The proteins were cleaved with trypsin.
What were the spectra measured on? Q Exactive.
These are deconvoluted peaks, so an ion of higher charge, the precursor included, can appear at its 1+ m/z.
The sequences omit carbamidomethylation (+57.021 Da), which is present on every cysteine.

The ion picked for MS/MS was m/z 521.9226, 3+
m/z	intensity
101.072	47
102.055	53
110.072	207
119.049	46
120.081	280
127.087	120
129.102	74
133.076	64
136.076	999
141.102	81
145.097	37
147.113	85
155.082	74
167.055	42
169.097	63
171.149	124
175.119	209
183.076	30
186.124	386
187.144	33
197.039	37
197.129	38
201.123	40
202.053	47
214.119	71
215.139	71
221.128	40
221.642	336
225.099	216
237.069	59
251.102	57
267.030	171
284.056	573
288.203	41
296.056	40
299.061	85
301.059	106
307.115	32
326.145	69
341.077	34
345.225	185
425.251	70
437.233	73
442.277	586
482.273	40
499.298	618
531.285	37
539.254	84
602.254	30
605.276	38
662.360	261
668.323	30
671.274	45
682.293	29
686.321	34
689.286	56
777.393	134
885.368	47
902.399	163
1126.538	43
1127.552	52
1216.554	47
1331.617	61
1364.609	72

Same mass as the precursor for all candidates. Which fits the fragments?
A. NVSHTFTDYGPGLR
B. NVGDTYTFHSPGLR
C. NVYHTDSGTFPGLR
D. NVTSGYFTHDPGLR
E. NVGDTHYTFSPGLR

(A)

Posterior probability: 0.99
Fragment ions:
* 136.076 = Y immonium
* 499.298 = y5
* 442.277 = y4
* 186.124 = a2
* 221.642 = y4^2+
* 120.081 = F immonium
* 662.360 = y6
* 225.099 = int SH
* 175.119 = y1
* 110.072 = H immonium
* 345.225 = y3
* 902.399 = b8
* 777.393 = y7
* 127.087 = int GP-CO
* 539.254 = b5
* 155.082 = int GP
* 214.119 = b2
* 425.251 = y4-NH3
* 326.145 = int SHT
* 885.368 = b8-NH3
* 288.203 = y2
* 482.273 = y5-NH3
* 686.321 = b6